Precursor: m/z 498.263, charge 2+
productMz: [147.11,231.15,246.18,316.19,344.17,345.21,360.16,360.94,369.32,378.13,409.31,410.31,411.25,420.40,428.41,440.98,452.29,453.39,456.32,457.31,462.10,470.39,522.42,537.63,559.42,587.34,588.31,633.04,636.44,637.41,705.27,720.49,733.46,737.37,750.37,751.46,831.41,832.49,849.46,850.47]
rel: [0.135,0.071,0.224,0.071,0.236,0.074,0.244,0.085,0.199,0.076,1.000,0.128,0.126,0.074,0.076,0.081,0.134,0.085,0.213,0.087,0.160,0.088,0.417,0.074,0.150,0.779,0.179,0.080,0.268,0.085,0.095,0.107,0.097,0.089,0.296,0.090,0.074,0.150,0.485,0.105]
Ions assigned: 147.11 is y1 +K; 246.18 is y2 +V; 409.31 is y3 +Y; 522.42 is y4 +L; 636.44 is y5 +N; 737.37 is y6 +T; 369.32 is y6++; 360.16 is b3 +(pyro)-QFT; 587.34 is b5 +NL; 750.37 is b6 +Y; 849.46 is b7 +V; 831.41 is b7-H2O; 832.49 is b7-NH3; 231.15 is a2; 410.31 is y3 iso1; 588.31 is b5 iso1; 637.41 is y5 iso1; 751.46 is b6 iso1; 850.47 is b7 iso1
Shortlist:
* (pyro)-QFTNLYVK (0.99)
Elemental formula: C48H70N10O13
Monoisotopic mass: 994.5124 Da
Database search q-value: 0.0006
Taxon: Trypanosoma cruzi
Observed mass: 994.511 Da
Residues the ladder does not order: Q1-F2

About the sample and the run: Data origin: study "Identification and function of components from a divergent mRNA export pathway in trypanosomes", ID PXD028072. Origin (species): Trypanosoma cruzi Dm28c. Recorded for this sample: strain: Dm28c; treatment: pull-down bait TceIF4AIII. Protease used: trypsin. Instrument of acquisition: LTQ Orbitrap XL ETD. MS2 resolution: low (0.5 m/z tolerance).